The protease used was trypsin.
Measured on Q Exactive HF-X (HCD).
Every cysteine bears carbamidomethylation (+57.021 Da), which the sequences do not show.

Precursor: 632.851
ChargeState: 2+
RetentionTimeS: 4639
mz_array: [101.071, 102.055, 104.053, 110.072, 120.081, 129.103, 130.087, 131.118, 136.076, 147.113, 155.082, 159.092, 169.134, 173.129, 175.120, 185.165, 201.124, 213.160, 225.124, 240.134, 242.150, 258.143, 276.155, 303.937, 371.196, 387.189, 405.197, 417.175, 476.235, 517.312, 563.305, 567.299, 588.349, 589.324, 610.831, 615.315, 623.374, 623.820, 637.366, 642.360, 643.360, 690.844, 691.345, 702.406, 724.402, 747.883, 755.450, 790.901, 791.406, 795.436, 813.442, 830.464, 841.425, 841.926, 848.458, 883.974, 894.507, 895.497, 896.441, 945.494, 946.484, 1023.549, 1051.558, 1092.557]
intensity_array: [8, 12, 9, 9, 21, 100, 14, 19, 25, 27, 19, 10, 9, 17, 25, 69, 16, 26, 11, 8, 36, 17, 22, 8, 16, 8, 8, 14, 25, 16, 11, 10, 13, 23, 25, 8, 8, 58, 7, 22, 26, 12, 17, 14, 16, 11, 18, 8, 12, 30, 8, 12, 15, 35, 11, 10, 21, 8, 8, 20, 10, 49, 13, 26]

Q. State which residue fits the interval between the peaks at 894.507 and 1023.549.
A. The spacing of 129.042 matches glutamate (E), whose residue mass is 129.043.

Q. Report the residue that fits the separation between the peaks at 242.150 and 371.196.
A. The difference is 129.046, which corresponds to glutamate (E), residue mass 129.043.

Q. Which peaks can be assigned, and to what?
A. 175.120 y1 | 637.366 y5 | 724.402 y6 | 795.436 y7 | 894.507 y8 | 1023.549 y9 | 242.150 b2 | 371.196 b3 | 567.299 y10-H2O++ | 225.124 b2-NH3 | 101.071 Imm-Q | 102.055 Imm-E | 120.081 Imm-F

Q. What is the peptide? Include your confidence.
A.
#1 LQEVASFITTR | almost certain, 99%

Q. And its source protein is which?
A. Thiamine-triphosphatase (Thtpa, Q8JZL3), residues 115 to 125.

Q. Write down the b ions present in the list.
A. b2 and b3.